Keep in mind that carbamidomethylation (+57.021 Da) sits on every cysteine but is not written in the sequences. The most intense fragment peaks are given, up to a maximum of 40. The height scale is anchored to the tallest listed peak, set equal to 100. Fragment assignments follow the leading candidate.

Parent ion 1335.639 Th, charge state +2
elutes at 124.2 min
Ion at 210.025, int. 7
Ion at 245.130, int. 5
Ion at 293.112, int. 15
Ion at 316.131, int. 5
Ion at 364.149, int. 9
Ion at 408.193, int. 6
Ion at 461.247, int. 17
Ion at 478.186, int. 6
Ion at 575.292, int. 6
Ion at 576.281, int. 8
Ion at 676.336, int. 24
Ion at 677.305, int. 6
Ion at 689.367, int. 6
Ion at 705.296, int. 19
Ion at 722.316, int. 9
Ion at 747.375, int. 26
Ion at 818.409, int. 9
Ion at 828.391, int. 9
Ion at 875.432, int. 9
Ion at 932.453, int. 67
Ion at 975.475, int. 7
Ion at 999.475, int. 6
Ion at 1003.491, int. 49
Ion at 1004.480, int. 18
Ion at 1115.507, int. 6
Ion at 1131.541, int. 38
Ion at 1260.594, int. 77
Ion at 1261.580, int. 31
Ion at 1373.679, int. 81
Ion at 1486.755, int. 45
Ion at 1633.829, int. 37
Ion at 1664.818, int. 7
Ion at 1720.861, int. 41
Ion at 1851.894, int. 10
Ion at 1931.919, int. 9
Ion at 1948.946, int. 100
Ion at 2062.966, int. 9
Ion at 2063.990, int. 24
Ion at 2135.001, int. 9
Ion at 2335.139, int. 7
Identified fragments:
  461.247 y4
  575.292 y5 +N
  676.336 y6 +T
  747.375 y7 +A
  818.409 y8 +A
  875.432 y9 +G
  932.453 y10 +G
  1003.491 y11 +A
  1131.541 y12 +Q
  1260.594 y13 +E
  1373.679 y14 +I
  1486.755 y15 +I
  1633.829 y16 +F
  1720.861 y17 +S
  1851.894 y18 +M
  1948.946 y19 +P
  2062.966 y20 +N
  245.130 b2 +LM
  408.193 b3 +Y
  722.316 b6 +EAN
  1931.919 y19-NH3
  705.296 b6-NH3
  293.112 int YE
  316.131 int PMS
  364.149 int YEA
  576.281 int PMSFI
  689.367 int PMSFII
Likeliest peptide: LMYEANPMSFIIEQAGGAATNGTQR
Est. probability: 99%
Other candidates: none found
Theoretical neutral mass: 2669.2578 Da
Matched intensity: 84%
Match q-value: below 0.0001
From protein: Fructose-1,6-bisphosphatase class 1 (fbp, Q9HU73)
Taxon: Pseudomonas aeruginosa
Measured neutral mass: 2669.263 Da
Order not fixed by the main ion series: L1-M2, E4-A5, G22-R25

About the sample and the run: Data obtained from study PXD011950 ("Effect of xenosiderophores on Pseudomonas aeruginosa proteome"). Taxon: Pseudomonas aeruginosa PAO1. Sample details: strain: PAO1; material: cell lysate; medium: iron-starvation medium. Protein digestion was performed with trypsin. Mass spectrometer used: Q Exactive.